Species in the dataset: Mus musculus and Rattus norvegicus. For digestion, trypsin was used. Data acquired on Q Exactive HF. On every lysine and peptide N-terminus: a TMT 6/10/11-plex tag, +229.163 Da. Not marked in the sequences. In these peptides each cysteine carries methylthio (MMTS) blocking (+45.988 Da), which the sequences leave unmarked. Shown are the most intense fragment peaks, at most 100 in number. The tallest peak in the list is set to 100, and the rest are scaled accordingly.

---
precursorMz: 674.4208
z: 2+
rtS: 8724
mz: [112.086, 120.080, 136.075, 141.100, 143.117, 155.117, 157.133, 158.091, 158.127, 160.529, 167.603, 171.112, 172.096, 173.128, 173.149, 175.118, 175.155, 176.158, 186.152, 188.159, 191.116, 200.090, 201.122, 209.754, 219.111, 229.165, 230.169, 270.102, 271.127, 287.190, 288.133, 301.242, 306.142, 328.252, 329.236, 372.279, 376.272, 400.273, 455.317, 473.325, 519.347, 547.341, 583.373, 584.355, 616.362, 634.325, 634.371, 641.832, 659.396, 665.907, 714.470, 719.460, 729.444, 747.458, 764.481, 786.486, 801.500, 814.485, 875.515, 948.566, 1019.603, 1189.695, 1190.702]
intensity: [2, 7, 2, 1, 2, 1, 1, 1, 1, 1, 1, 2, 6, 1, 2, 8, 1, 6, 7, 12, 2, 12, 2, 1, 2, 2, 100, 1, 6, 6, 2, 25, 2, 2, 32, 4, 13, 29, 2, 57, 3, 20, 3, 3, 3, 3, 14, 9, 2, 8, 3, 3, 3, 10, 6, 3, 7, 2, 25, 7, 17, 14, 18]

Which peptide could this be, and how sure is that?
1. VAFSLQPK (firm, 99%)

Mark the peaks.
376.272 → y1
473.325 → y2
714.470 → y4
801.500 → y5
948.566 → y6
1019.603 → y7
329.236 → b1
400.273 → b2
547.341 → b3
634.371 → b4
747.458 → b5
875.515 → b6
455.317 → y2-18
583.373 → y3-18
584.355 → y3-17
616.362 → b4-18
729.444 → b5-18
301.242 → a1
372.279 → a2
519.347 → a3
719.460 → a5
665.907 → precursor-17^2
173.128 → int SL-28
191.116 → int AF-28
201.122 → int SL
219.111 → int AF
288.133 → int AFS-18
306.142 → int AFS
120.080 → imm F
230.169 → cleaved tag